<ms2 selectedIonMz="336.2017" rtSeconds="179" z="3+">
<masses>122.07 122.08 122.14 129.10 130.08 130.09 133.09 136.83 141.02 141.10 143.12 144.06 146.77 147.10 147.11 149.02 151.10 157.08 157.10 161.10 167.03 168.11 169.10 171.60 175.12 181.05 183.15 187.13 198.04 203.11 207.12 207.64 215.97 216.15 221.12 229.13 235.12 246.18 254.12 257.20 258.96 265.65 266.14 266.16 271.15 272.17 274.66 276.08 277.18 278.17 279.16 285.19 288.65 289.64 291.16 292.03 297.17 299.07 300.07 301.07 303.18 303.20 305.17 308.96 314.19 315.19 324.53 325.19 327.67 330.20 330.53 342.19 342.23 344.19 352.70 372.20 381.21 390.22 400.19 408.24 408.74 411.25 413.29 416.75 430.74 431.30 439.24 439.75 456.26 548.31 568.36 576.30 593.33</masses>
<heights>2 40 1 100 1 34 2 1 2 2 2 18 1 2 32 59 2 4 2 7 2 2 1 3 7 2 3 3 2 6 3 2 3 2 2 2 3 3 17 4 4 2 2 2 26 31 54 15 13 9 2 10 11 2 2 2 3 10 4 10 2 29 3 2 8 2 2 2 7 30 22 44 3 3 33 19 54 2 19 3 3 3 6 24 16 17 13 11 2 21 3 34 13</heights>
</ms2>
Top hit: NRAPHKGVK, very strong
Monoisotopic mass: 1005.5832 Da; Precursor mass error: +0.1 ppm; Backbone bonds with an ion: 7 of 8; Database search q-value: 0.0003; Source protein: Spermatid nuclear transition protein 1 (Tnp1, P10856); Position in protein: 17-25; Protein's organism: Mus musculus; Measured neutral mass: 1005.583 Da; Stretches of unproven order: N1-R2
Ions assigned: y1-H2O at 129.10, y1-NH3 at 130.09, internal AP-CO at 141.10, y1 at 147.11, internal GV at 157.10, internal AP at 169.10, b3++ at 171.60, internal PH-CO at 207.12, y4-NH3++ at 207.64, y4++ at 216.15, internal PH at 235.12, y2 at 246.18, b2-NH3 at 254.12, b2 at 271.15, y3-H2O at 285.19, b5++ at 288.65, y3 at 303.20, a3 at 314.19, precursor-H2O+++ at 330.20, precursor-NH3+++ at 330.53, b3 at 342.19, b6-NH3++ at 344.19, b6++ at 352.70, b7-H2O++ at 372.20, b7++ at 381.21, a4 at 411.25, y4-H2O at 413.29, b8++ at 430.74, y4 at 431.30, b4 at 439.24, a5 at 548.31, y5 at 568.36, b5 at 576.30

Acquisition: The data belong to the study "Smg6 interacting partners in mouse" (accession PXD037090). Sampled organism(s): Mus musculus. The digest was prepared with trypsin. Peptides were fragmented with HCD and the spectra were recorded on LTQ Orbitrap Elite.